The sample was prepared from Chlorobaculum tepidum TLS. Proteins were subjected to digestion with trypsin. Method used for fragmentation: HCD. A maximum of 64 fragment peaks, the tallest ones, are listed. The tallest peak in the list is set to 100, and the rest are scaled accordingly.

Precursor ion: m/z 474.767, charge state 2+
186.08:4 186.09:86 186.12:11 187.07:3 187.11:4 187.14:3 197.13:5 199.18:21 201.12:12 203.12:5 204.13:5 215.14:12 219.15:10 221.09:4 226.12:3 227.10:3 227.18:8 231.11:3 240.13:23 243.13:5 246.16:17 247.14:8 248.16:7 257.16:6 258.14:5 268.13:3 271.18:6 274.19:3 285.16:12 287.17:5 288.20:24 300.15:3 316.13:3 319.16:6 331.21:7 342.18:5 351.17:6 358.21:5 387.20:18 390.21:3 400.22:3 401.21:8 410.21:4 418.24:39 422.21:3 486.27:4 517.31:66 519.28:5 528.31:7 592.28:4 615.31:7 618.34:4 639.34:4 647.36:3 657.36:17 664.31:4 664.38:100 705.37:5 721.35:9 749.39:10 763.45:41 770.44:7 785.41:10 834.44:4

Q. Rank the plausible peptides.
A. ANVFVSGVR (0.99)

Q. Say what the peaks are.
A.
mz,ion
274.19,y2
331.21,y3
418.24,y4
517.31,y5
664.38,y6
763.45,y7
186.09,b2
285.16,b3
401.21,y4-NH3
647.36,y6-NH3
268.13,b3-NH3
257.16,a3
187.11,int. VS
219.15,int. VF-CO
247.14,int. VF
Probably co-isolated: ILEGIAGM[Oxidation]K [z=2] - b2 227.18, y3 351.17, y4 422.21, y7 721.35, y8 834.44